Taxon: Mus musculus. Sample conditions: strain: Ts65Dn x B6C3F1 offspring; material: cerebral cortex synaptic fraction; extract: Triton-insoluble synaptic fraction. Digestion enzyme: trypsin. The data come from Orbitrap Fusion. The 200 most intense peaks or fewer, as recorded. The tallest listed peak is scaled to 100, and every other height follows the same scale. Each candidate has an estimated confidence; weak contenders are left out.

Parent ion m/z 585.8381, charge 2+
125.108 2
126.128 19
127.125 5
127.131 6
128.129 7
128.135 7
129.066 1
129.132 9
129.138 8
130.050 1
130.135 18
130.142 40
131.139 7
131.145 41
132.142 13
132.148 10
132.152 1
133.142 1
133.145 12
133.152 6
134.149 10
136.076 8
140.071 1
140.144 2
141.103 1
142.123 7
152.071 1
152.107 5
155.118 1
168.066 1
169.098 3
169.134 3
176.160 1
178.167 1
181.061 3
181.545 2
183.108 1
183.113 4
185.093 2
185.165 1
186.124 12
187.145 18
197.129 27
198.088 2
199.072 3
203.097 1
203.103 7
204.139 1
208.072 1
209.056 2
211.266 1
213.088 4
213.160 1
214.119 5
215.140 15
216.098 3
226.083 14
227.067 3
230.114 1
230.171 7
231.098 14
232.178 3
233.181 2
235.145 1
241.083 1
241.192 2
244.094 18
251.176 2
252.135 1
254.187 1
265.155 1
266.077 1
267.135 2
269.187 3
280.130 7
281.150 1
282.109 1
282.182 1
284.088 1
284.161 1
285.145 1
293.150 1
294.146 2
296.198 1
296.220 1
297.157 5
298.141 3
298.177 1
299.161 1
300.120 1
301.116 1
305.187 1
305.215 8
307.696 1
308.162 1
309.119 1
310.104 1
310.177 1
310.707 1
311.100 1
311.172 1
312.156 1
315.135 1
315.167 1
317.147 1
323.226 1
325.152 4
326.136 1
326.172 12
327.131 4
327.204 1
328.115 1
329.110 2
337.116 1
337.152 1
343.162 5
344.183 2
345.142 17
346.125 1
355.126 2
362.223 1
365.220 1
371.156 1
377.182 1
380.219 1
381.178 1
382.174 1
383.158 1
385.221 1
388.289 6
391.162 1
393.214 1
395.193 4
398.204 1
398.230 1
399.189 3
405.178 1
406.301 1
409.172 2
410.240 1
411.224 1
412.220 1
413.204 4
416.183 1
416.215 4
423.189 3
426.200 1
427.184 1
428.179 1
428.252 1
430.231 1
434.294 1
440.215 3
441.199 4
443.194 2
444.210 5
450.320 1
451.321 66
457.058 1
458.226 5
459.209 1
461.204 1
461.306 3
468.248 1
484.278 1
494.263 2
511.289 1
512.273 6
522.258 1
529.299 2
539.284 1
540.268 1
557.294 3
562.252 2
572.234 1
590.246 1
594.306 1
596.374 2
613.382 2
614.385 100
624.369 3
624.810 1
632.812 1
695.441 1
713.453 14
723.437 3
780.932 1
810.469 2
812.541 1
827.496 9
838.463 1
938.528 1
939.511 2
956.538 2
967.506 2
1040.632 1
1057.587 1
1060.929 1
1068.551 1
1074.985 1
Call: LTENVYK(tmtpro)
ID confidence: confident
Share of listed intensity explained: 76%
Bonds covered: 6 of 6
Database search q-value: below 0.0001
Protein match: BAR/IMD domain-containing adapter protein 2 (Baiap2, Q8BKX1)
Protein positions: 12-18
Species: Mus musculus
Observed mass: 1169.662 Da
Labelled peaks: 451.321 is y1 | 614.385 is y2 | 713.453 is y3 | 827.496 is y4 | 956.538 is y5 | 1057.587 is y6 | 529.299 is y6²⁺ | 215.140 is b2 | 344.183 is b3 | 458.226 is b4 | 557.294 is b5 | 434.294 is y1-NH3 | 596.374 is y2-H2O | 695.441 is y3-H2O | 810.469 is y4-NH3 | 938.528 is y5-H2O | 939.511 is y5-NH3 | 197.129 is b2-H2O | 326.172 is b3-H2O | 440.215 is b4-H2O | 441.199 is b4-NH3 | 539.284 is b5-H2O | 540.268 is b5-NH3 | 187.145 is a2 | 430.231 is a4 | 186.124 is int(NV-CO) | 203.103 is int(TE-CO) | 213.088 is int(TE-H2O) | 214.119 is int(NV) | 216.098 is int(EN-CO) | 226.083 is int(EN-H2O) | 231.098 is int(TE) | 244.094 is int(EN) | 325.152 is int(ENV-H2O) | 327.131 is int(TEN-H2O) | 343.162 is int(ENV) | 345.142 is int(TEN) | 377.182 is int(NVY) | 444.210 is int(TENV) | 136.076 is Y immonium | 305.215 is intact tag | 126.128 is reporter ion | 127.125 is reporter ion | 127.131 is reporter ion | 128.129 is reporter ion | 128.135 is reporter ion | 129.132 is reporter ion | 129.138 is reporter ion | 130.135 is reporter ion | 130.142 is reporter ion | 131.139 is reporter ion | 131.145 is reporter ion | 132.142 is reporter ion | 132.148 is reporter ion | 132.152 is reporter ion | 133.142 is reporter ion | 133.145 is reporter ion | 133.152 is reporter ion | 134.149 is reporter ion